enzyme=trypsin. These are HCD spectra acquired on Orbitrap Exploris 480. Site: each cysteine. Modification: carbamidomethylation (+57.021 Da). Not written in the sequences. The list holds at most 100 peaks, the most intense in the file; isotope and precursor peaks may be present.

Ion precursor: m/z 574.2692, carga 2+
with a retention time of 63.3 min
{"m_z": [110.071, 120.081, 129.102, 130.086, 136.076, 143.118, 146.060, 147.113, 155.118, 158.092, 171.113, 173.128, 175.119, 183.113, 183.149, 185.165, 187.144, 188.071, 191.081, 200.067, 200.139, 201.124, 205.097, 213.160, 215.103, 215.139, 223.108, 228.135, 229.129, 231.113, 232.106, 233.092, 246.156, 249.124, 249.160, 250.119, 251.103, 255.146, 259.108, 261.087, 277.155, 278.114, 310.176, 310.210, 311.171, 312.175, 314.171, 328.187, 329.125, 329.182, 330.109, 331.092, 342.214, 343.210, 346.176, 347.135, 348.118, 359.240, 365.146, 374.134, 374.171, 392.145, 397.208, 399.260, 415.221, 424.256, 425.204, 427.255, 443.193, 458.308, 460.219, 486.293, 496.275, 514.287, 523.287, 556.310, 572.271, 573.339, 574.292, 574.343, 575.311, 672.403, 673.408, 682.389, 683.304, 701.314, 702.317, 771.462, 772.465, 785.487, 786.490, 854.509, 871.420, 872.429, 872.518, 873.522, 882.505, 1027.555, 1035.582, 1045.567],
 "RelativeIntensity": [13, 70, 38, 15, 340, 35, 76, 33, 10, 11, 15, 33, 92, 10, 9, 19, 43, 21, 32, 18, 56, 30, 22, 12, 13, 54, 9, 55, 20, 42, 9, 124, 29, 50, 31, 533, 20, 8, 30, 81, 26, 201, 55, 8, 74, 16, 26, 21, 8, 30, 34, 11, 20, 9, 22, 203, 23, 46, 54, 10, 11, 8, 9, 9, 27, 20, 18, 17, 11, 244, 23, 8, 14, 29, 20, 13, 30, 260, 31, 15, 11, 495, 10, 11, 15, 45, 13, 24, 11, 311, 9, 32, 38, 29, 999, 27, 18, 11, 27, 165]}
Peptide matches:
#1 EFGLEFDYK (highly likely)
Mods: none | Molecular formula: C55H74N10O17 | Monoisotopic mass: 1146.5233 Da | Precursor error: +0.4 ppm | Intensity explained: 13% | Cleavages seen: 6 of 8 | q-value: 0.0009
Fragment matches:
136.076: imm. Y
120.081: imm. F
310.176: y2
249.124: a2
701.314: y5
871.420: y7
129.102: y1-H2O
147.113: y1
259.108: b2-H2O
572.271: y4
872.429: y7 13C
425.204: y3
130.086: y1-NH3
683.304: y5-H2O
702.317: y5 13C